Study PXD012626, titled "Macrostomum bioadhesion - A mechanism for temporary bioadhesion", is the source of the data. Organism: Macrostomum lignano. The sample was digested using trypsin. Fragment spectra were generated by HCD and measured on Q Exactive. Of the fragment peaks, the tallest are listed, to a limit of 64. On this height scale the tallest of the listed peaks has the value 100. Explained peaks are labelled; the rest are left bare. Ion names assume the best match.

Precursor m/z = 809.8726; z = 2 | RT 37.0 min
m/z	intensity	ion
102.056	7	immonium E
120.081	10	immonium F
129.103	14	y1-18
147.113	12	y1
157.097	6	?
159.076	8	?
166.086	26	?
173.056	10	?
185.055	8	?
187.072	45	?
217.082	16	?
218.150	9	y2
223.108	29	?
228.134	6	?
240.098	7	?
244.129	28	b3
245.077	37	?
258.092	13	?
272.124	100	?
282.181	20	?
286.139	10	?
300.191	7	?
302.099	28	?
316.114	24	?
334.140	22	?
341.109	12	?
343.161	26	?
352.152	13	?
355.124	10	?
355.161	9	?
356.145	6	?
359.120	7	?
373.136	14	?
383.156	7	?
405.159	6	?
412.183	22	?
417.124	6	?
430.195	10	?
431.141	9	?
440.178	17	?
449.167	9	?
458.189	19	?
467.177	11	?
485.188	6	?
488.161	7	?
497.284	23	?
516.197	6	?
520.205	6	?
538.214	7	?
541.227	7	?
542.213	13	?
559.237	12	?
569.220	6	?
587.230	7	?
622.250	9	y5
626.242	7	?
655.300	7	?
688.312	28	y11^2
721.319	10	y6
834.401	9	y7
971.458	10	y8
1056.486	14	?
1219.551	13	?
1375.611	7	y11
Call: SGVPC(cam)FHIVC(cam)DEAK
Est. probability: 0.90
Chemical formula: C69H107N19O22S2
Error: +1.7 ppm
Intensity explained: 16%
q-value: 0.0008
Precursor neutral mass: 1617.731 Da
Residues the ladder does not order: S1-V3, P4-F6, C10-E12
Likely interfering peptide: VSLVYGQMNEPPGAR, 2+, precursor 809.41. Ions: b3 at 300.191, y5 at 497.284, y10 at 1056.486, y11 at 1219.551